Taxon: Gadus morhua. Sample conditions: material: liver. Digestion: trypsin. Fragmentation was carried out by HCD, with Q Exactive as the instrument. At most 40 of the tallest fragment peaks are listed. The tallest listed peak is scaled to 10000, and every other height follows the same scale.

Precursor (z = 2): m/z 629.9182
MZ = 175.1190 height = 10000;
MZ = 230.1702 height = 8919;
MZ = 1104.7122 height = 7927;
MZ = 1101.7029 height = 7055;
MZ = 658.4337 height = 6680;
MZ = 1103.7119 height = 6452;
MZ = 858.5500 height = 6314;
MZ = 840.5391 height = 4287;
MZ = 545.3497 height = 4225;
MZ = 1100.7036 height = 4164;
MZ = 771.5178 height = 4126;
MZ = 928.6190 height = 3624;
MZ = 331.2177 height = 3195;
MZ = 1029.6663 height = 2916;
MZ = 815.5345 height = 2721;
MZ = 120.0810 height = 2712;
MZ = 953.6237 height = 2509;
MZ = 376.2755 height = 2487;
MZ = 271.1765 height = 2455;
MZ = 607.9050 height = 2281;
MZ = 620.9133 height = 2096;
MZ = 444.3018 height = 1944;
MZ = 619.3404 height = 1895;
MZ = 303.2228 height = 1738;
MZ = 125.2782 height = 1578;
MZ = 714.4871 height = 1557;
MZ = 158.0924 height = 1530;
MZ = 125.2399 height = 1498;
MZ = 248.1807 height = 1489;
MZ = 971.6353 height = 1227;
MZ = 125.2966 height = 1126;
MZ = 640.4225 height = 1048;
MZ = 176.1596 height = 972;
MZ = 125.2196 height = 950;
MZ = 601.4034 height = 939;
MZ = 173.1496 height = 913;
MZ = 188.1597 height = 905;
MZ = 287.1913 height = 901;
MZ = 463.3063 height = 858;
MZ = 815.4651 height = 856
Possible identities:
1. [+229.1629]-TLTLLSLLR, 99%
Molecular formula: C55[13C]4H108N13[15N]O15
Intensity explained: 59%
Bonds covered: 8 of 8
Organism: Gadus morhua
Neutral mass: 1257.822 Da
Peak identities:
m/z 175.1190: y1+
m/z 601.4034: y5+
m/z 714.4871: y6+
m/z 815.5345: y7+
m/z 928.6190: y8+
m/z 331.2177: b1+
m/z 444.3018: b2+
m/z 545.3497: b3+
m/z 658.4337: b4+
m/z 771.5178: b5+
m/z 858.5500: b6+
m/z 971.6353: b7+
m/z 158.0924: y1-NH3+
m/z 271.1765: y2-NH3+
m/z 640.4225: b4-H2O+
m/z 840.5391: b6-H2O+
m/z 953.6237: b7-H2O+
m/z 303.2228: a1+
m/z 620.9133: p-H2O++
m/z 230.1702: whole tag